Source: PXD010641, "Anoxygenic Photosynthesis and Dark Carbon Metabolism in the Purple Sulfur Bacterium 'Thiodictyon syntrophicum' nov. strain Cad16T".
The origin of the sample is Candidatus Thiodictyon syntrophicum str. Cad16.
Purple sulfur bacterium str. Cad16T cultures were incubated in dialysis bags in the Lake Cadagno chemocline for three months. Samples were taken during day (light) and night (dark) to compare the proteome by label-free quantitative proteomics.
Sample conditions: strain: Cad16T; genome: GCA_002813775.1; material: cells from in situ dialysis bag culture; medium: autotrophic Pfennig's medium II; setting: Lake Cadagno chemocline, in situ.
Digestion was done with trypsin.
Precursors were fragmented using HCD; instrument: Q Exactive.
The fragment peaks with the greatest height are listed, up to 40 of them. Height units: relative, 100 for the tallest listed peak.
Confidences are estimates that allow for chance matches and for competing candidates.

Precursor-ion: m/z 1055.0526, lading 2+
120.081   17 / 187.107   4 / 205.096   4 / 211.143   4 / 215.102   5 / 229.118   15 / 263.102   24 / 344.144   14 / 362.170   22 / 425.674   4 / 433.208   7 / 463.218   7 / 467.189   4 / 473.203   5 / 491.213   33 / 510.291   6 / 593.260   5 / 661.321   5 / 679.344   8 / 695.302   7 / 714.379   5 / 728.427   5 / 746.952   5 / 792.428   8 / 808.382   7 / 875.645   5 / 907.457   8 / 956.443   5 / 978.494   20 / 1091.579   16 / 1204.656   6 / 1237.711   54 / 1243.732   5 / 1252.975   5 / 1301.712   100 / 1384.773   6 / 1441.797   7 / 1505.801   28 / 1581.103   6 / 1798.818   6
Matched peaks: y(6) 679.344, y(7) +L 792.428, y(8) +D 907.457, y(9) +A 978.494, y(10) +I 1091.579, y(11) +I 1204.656, y(12) +P 1301.712, y(14) +GF 1505.801, b(2) +FD 263.102, b(3) +V 362.170, b(4) +E 491.213, b(6) +IG 661.321, b(7) +F 808.382, y(7)-CH4SO 728.427, y(12)-CH4SO 1237.711, y(13)-CH4SO 1384.773, y(14)-CH4SO 1441.797, b(4)-H2O 473.203, a(4) 463.218, DV-CO internal 187.107, GF internal 205.096, PI internal 211.143, DV internal 215.102, VE internal 229.118, DVE internal 344.144, PIIAD internal 510.291, imm(F) 120.081
Potential peptides: {"FDVEIGFPIIADLSM(ox)QVAK": "very high, 99%"}
Formula: C97H153N21O29S | Calculated mass: 2108.0864 Da | Explained intensity: 87% | Bond coverage: 12 of 18 | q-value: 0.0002 | Organism: Candidatus Thiodictyon | Observed mass: 2108.091 Da